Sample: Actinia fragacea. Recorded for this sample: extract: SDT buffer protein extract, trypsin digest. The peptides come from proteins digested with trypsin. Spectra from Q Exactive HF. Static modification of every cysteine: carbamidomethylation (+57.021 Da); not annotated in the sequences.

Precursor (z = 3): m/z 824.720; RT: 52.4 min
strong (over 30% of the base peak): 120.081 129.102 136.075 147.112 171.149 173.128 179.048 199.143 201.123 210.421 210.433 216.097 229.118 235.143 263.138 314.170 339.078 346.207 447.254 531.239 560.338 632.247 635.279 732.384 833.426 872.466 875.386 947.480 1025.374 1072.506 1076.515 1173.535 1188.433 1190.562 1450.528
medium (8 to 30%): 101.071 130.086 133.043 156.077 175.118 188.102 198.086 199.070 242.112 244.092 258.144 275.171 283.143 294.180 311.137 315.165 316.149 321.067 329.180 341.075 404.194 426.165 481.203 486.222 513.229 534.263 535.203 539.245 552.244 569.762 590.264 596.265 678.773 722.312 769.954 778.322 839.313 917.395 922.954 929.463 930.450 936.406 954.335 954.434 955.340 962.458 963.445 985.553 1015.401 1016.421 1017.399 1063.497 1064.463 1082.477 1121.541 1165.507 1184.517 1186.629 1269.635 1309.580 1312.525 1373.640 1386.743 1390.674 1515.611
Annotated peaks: 147.112 = y1 +K, 275.171 = y2 +Q, 346.207 = y3 +A, 447.254 = y4 +T, 560.338 = y5 +I, 732.384 = y7 +GD, 833.426 = y8 +T, 947.480 = y9 +N, 1076.515 = y10 +E, 1190.562 = y11 +N, 1390.674 = y13 +TV, 229.118 = b2 +LD, 316.149 = b3 +S, 531.239 = b5 +QS, 1082.477 = b10, 129.102 = y1-H2O, 130.086 = y1-NH3, 258.144 = y2-NH3, 329.180 = y3-NH3, 929.463 = y9-H2O, 930.450 = y9-NH3, 1173.535 = y11-NH3, 1373.640 = y13-NH3, 962.458 = y18-H2O^2, 513.229 = b5-H2O, 917.395 = b9-H2O, 1064.463 = b10-H2O, 1165.507 = b11-H2O, 201.123 = a2, 242.112 = SPG internal, 315.165 = TVN internal, 552.244 = PGSYF internal, 101.071 = Imm-Q, 120.081 = Imm-F, 136.075 = Imm-Y
Interpretation: LDSQSPGSYFTVNENTGDITAQK
Est. probability: 0.99
Modified residues: none
Molecular formula: C105H162N28O41
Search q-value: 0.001
Measured neutral mass: 2471.138 Da
Order not shown by the fragments: L1-D2, Q4-S5, P6-F10, T11-V12, G17-D18